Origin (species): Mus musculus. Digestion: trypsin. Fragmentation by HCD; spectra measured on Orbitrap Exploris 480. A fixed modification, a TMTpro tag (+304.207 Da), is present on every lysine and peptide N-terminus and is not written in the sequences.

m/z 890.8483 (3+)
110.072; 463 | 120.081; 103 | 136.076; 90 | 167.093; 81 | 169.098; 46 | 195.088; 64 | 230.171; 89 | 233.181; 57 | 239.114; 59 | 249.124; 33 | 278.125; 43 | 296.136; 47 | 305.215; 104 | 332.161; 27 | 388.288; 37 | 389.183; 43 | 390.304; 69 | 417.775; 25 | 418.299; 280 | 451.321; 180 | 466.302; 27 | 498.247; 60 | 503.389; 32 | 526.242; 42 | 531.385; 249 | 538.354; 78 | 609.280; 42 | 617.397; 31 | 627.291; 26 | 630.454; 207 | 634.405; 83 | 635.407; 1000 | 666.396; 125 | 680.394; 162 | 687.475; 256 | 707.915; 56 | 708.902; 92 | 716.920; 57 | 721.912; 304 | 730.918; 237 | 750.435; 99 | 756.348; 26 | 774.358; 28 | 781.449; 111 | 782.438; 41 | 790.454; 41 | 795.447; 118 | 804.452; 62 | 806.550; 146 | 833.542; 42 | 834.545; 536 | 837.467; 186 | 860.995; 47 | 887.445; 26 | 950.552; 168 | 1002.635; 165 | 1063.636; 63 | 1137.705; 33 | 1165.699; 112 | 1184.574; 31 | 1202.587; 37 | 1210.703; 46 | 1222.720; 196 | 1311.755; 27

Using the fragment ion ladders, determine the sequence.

The precursor appears at m/z 890.8483 with charge 3+; its neutral mass is 2669.523 Da.

y series, C-terminal end first, starting from the mass of water plus a proton (19.018):
y1 451.321: +432.303 = K(+304.21)
y2 538.354: +87.033 = S
y3 635.407: +97.053 = P
y4 750.435: +115.028 = D
y5 837.467: +87.032 = S
y6 950.552: +113.085 = L/I
y7 1063.636: +113.084 = L/I
y8 1210.703: +147.067 = F
y9 1311.755: +101.052 = T
Intact peptide (MH+) less the final y ion: 1358.78 = unidentified residues

b ions read from the N-terminal end; the starting point is a proton (1.007):
b1 418.299: +417.292 = L/I with the terminal +304.21
b2 531.385: +113.086 = L/I
b3 630.454: +99.069 = V
b4 687.475: +57.021 = G
b5 834.545: +147.070 = F
b7 1002.635: +168.090 = a gap that fits A + P (order open)
b8 1165.699: +163.064 = Y
b9 1222.720: +57.021 = G

Given the precursor mass, the b ion at 1222.720 and the y ion at 1311.755 break bonds that are 137.06 apart: H

Sequence with mass gaps: LLVGF<gap 168.090>YGHTFLLSDPSK. Any L could be I.

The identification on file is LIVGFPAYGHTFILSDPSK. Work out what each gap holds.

The gap of 168.090 is PA, calculated 168.090.
Calculated mass 2669.508 Da; observed 2669.523 Da.

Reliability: 99%
Peak assignments:
- 110.072: immonium H
- 120.081: immonium F
- 136.076: immonium Y
- 167.093: GH-CO internal
- 169.098: PA internal
- 195.088: GH internal
- 239.114: HT internal
- 249.124: TF internal
- 278.125: GHT-H2O internal
- 296.136: GHT internal
- 305.215: tag ion
- 332.161: PAY internal
- 389.183: PAYG internal
- 390.304: a(1)
- 418.299: b(1)
- 451.321: y(1)
- 503.389: a(2)
- 526.242: PAYGH internal
- 531.385: b(2)
- 538.354: y(2)
- 617.397: y(3)-H2O
- 627.291: PAYGHT internal
- 630.454: b(3)
- 635.407: y(3)
- 680.394: b(10)++
- 687.475: b(4)
- 721.912: b(11)-H2O++
- 730.918: b(11)++
- 750.435: y(4)
- 795.447: b(12)-H2O++
- 804.452: b(12)++
- 806.550: a(5)
- 834.545: b(5)
- 837.467: y(5)
- 860.995: b(13)++
- 950.552: y(6)
- 1002.635: b(7)
- 1063.636: y(7)
- 1137.705: a(8)
- 1165.699: b(8)
- 1210.703: y(8)
- 1222.720: b(9)
- 1311.755: y(9)